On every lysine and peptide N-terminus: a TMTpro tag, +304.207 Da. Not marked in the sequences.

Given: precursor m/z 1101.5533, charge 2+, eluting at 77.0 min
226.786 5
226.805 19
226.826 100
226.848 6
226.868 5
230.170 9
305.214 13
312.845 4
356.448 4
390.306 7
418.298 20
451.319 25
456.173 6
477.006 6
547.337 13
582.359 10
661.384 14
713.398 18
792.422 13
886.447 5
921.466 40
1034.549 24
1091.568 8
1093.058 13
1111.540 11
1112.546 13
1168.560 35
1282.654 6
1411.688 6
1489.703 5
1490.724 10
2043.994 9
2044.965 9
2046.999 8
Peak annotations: [(451.32, "y1 +K"), (582.36, "y2 +M"), (713.40, "y3 +M"), (1111.54, "y7"), (1168.56, "y8 +G"), (418.30, "b1 +L"), (547.34, "b2 +E"), (661.38, "b3 +N"), (792.42, "b4 +M"), (921.47, "b5 +E"), (1034.55, "b6 +I"), (1091.57, "b7 +G"), (1489.70, "b11"), (390.31, "a1"), (305.21, "whole tag"), (1112.55, "y7 iso1")]
Putative IDs:
1) LENMEIGPEGDMMK (confidence 99%)
PTMs: only the fixed ones
Molecular formula: C81[13C]14H158N18[15N]4O30S3
Precursor error: -4.9 ppm
Intensity explained: 54%
Bond coverage: 10 of 13
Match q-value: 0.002
Protein match: Valine--tRNA ligase (valS, Q6MQK8)
Protein's organism: Bdellovibrio bacteriovorus
Neutral mass: 2201.092 Da
Stretches of unproven order: P8-D11

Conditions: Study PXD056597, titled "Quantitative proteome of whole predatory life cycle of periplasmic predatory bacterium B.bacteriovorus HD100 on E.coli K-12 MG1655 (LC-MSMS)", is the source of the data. The specimen is from Bdellovibrio bacteriovorus HD100. Sample details: strain: HD100 and K-12 MG1655; material: cell pellet; genotype: wild type; medium: Ca/HEPES buffer. The protease used was trypsin. Mass spectrometer: Orbitrap Fusion Lumos.